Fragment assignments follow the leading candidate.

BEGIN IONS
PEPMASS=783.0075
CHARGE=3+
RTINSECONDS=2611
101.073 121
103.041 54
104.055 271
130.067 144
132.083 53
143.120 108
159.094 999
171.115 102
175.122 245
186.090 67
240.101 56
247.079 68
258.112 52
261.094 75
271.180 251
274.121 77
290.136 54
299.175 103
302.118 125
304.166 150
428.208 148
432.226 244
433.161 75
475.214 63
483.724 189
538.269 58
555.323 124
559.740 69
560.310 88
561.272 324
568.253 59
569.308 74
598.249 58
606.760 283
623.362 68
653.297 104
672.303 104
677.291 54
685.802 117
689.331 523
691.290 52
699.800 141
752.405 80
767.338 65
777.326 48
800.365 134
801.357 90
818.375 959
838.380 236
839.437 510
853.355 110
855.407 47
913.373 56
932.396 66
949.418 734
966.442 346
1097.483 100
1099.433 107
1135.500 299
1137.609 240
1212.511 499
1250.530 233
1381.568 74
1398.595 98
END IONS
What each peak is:
175.12  y1
304.17  y2
432.23  y3
561.27  y4
689.33  y5
818.38  y6
949.42  y7
475.21  y7(2+)
1135.50  y8
568.25  y8(2+)
1250.53  y9
1381.57  y10
691.29  y10(2+)
171.12  b2
538.27  b5
653.30  b6
767.34  b8
838.38  b9
966.44  b10
483.72  b10(2+)
1097.48  b11
1212.51  b12
606.76  b12(2+)
1398.60  b13
699.80  b13(2+)
672.30  y5-17
800.37  y6-18
932.40  y7-17
559.74  y8-17(2+)
598.25  b12-17(2+)
143.12  a2
777.33  prec-17(3+)
186.09  int. GGA
240.10  int. EQ-18
247.08  int. MD
258.11  int. EQ
261.09  int. ME
274.12  int. DW-28
302.12  int. DW
433.16  int. MDW
101.07  Q immonium
104.06  M immonium
159.09  W immonium
Leading candidate: IGETHDGGAQMDWMEQEQER
Est. probability: 99%
Lower-ranked matches: nothing close
Modified residues: none | Formula: C95H143N29O37S2 | Calculated monoisotopic mass: 2345.9641 Da | Error: +15.6 ppm | Explained intensity: 77% | Backbone bonds with an ion: 15 of 19 | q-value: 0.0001 | Protein match: Elongation factor G (fusA, A0A1D2JVD7) | Neutral mass: 2346.001 Da | Residues the ladder does not order: I1-G2, E3-H5

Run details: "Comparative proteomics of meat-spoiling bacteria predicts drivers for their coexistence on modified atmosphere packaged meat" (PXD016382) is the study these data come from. Conditions of this sample: material: bacterial cells; medium: meat simulation medium; time: exponential growth phase. Protease for the digest: trypsin. Instrument used: Q Exactive HF-X. Fragmentation used: HCD.